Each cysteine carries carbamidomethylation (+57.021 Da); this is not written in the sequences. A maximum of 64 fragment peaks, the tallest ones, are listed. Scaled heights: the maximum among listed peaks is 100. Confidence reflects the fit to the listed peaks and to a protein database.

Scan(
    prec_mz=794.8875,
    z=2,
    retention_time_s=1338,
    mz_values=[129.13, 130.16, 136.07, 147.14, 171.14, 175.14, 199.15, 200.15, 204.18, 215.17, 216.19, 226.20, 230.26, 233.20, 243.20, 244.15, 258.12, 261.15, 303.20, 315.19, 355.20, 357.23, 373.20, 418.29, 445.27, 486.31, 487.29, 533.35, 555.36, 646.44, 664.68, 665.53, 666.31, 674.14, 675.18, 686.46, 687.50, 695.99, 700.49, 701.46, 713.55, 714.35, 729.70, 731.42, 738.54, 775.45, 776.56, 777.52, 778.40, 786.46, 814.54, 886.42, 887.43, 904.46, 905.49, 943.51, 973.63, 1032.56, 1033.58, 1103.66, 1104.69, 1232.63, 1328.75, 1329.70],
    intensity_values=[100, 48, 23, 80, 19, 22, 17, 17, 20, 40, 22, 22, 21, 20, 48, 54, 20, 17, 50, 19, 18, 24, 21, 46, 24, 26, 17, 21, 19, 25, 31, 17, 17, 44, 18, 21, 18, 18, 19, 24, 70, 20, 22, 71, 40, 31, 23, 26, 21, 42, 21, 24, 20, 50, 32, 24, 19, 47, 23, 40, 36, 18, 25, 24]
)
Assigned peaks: 147.14 -> y1; 303.20 -> y3; 418.29 -> y4; 533.35 -> y5; 646.44 -> y6; 775.45 -> y7; 904.46 -> y8; 1032.56 -> y9; 1103.66 -> y10; 1232.63 -> y11; 674.14 -> y12++; 738.54 -> y13++; 243.20 -> b2; 357.23 -> b3; 486.31 -> b4; 814.54 -> b7; 943.51 -> b8; 129.13 -> y1-H2O; 886.42 -> y8-H2O; 226.20 -> b2-NH3; 215.17 -> a2; 905.49 -> y8 iso1; 1033.58 -> y9 iso1
Likeliest peptide: IENEAKEEIDDGVK, probability 0.99
Molecular formula: C66H109N17O28; Calculated mass: 1587.7628 Da; Error: -1.5 ppm; Share of listed intensity explained: 46%; Bond coverage: 12 of 13; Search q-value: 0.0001; Protein's organism: Exaiptasia diaphana; Measured neutral mass: 1587.760 Da; Order not shown by the fragments: G12-V13

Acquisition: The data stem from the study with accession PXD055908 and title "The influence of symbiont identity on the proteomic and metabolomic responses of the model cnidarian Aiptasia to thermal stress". Sample: Exaiptasia diaphana. The sample: material: host tissue fraction (symbionts removed). The protease here was trypsin. Fragmentation by HCD; spectra measured on Orbitrap Fusion Lumos. Expect fragment mass errors of up to 0.5 m/z.